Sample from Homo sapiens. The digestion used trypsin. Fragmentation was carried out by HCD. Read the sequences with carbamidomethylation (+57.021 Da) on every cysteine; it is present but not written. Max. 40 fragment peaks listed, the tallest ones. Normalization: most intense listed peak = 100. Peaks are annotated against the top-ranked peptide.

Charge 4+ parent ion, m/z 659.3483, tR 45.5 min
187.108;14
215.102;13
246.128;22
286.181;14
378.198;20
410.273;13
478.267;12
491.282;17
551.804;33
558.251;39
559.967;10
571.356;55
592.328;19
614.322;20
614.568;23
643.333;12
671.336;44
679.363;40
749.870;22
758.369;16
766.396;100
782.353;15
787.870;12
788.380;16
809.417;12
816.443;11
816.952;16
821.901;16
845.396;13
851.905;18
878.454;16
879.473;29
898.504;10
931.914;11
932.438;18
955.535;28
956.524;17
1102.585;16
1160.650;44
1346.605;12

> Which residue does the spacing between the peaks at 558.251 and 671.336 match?
The gap comes to 113.085. The residue that fits is leucine or isoleucine (L/I), residue mass 113.084.

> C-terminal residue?
K, lysine.

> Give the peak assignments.
378.20 = y4, 491.28 = y5, 592.33 = y6, 679.36 = y7, 766.40 = y8, 879.47 = y9, 1160.65 = y12, 816.44 = y16(2+), 558.25 = b5, 671.34 = b6, 758.37 = b7, 845.40 = b8, 932.44 = b9, 1346.61 = b13, 821.90 = b16(2+), 878.45 = b17(2+), 187.11 = y2-17, 410.27 = int(KPAL), 816.95 = y16(2+) M+1

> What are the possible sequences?
1. KNEADISSSANTQKPALLSSTLSSGK (99%)